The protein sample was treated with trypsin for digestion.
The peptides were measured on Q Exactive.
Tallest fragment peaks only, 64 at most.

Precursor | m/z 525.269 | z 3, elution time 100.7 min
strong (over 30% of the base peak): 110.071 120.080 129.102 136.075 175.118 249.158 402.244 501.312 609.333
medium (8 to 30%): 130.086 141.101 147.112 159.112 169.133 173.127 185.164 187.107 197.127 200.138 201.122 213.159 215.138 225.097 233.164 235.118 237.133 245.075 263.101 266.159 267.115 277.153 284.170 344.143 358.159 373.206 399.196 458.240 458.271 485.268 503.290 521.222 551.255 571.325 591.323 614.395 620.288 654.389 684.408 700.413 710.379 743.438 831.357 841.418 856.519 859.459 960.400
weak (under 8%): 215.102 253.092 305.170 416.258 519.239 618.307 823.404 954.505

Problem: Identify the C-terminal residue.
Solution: Lysine [K].

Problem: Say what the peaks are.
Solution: 147.112 y1, 284.170 y2, 399.196 y3, 609.333 y5, 305.170 y5 2+, 710.379 y6, 841.418 y7, 954.505 y8, 277.153 b2, 521.222 b4, 620.288 b5, 129.102 y1-H2O, 130.086 y1-NH3, 266.159 y2-H2O, 591.323 y5-H2O, 823.404 y7-H2O, 249.158 a2, 344.143 internal-EDV, 358.159 internal-IED, 110.071 imm H, 136.075 imm Y

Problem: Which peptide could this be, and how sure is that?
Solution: YIEDVIMTPLDHK, 0.99

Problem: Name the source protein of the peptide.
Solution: 6-pyruvoyl tetrahydrobiopterin synthase (PTS, A0A671V752), residues 82 to 94.